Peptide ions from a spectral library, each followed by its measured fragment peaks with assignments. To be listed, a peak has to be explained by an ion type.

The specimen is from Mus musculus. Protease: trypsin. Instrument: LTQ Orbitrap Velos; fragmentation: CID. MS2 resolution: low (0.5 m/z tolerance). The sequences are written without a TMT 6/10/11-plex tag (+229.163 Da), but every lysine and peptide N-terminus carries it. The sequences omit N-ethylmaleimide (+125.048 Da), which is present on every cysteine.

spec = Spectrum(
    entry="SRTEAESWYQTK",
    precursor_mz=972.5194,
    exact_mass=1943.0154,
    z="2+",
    mass_to_charge=np.array([477.40, 605.39, 703.39, 704.34, 768.44, 774.61, 903.48, 1041.43, 1241.63]),
    RelativeIntensity=np.array([37, 39, 53, 32, 48, 26, 78, 100, 59]),
    assignment=["y2", "y3", "b4", "b4 M+1", "y4", "b5", "b6", "y6", "y8"]
)
Confidence: high